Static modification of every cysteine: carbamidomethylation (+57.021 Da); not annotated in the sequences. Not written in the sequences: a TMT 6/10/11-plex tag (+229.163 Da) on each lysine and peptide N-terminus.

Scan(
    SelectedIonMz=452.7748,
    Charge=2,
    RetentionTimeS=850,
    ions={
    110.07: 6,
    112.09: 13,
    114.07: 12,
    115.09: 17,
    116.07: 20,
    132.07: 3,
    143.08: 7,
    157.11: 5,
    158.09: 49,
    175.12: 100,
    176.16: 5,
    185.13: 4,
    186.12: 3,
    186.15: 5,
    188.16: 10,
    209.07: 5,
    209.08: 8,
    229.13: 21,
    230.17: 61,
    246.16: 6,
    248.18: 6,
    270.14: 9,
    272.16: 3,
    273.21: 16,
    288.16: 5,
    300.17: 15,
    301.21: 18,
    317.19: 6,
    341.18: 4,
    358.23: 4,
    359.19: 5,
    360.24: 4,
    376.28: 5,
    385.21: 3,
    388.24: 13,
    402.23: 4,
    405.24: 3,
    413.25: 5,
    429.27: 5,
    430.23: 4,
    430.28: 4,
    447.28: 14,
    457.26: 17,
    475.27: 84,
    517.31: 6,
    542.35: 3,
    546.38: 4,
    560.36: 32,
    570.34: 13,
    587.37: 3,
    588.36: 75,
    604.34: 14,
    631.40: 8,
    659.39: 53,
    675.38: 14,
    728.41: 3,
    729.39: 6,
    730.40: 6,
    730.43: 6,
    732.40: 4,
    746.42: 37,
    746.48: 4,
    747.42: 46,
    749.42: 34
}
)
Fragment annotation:
175.12,y1 +R
246.16,y2 +A
317.19,y3 +A
430.28,y4 +L
517.31,y5 +S
604.34,y6 +S
301.21,b1 +A
388.24,b2 +S
475.27,b3 +S
588.36,b4 +L
659.39,b5 +A
730.43,b6 +A
157.11,y1-H2O
158.09,y1-NH3
229.13,y2-NH3
300.17,y3-NH3
413.25,y4-NH3
457.26,b3-H2O
570.34,b4-H2O
273.21,a1
360.24,a2
447.28,a3
560.36,a4
631.40,a5
115.09,AA-CO internal
143.08,AA internal
185.13,LA internal
270.14,SSL-H2O internal
272.16,SLA internal
288.16,SSL internal
359.19,SSLA internal
112.09,immonium R-NH3
230.17,intact tag
Possible sequences:
  ASSLAAR - 0.99
Mods: only the fixed ones
Mass error: +1.1 ppm
Bonds covered: 6 of 6
Precursor neutral mass: 903.535 Da

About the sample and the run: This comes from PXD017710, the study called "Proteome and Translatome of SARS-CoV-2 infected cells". The sample analysed here came from Homo sapiens. Conditions of this sample: run type: fraction series; material: cells; fraction: 4. The proteins underwent trypsin digestion. Acquisition details: instrument Q Exactive HF, fragmentation HCD.